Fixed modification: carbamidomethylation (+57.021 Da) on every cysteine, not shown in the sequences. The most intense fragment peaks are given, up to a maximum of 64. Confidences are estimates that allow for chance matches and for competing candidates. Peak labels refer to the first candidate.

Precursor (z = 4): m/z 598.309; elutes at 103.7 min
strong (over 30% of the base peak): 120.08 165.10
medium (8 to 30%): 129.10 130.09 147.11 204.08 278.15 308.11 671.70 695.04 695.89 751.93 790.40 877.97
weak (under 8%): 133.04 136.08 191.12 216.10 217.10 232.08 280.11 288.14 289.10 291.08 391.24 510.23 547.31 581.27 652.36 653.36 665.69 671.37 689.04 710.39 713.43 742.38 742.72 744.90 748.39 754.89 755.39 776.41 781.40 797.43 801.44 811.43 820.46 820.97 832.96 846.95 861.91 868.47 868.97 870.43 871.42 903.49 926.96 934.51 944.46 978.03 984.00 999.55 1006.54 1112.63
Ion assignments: {"y1 +K": 147.11, "y2 +M": 278.15, "y3 +L": 391.24, "y12^2": 751.93, "y13^2 +H": 820.46, "y13^3": 547.31, "y14^2 +D": 877.97, "y15^2 +I": 934.51, "y16^2 +S": 978.03, "y16^3": 652.36, "y17^2 +G": 1006.54, "y17^3": 671.37, "y18^3 +A": 695.04, "y19^3 +C": 748.39, "b2 +FC": 308.11, "y1-H2O": 129.10, "y1-NH3": 130.09, "y14-H2O^2": 868.97, "a2": 280.11, "internal CA-CO": 204.08, "internal AGS": 216.10, "internal CA": 232.08, "internal QC": 289.10, "imm F": 120.08, "imm C(cam)": 133.04, "y17^3 iso1": 671.70, "y13^2 iso1": 820.97}
Candidates:
* FCAGSIDHISIRQLQCILMK [very high, 99%]
Modified residues: only the fixed ones
Backbone bonds with an ion: 11 of 19
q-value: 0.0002
Taxon: Trichoplusia ni
Observed mass: 2389.207 Da

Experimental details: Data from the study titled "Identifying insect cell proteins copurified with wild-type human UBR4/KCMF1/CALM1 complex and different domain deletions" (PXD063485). Source species: Trichoplusia ni. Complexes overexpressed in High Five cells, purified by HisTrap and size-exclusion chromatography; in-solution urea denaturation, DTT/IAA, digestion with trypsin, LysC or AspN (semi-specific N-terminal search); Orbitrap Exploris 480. Experimental condition: strain: High Five cells; material: purified recombinant human UBR4/KCMF1/CALM1 complex with copurified insect proteins; extract: HisTrap affinity and size-exclusion purification. Proteins were cut into peptides with trypsin. Instrument and fragmentation method: Orbitrap Exploris 480, HCD.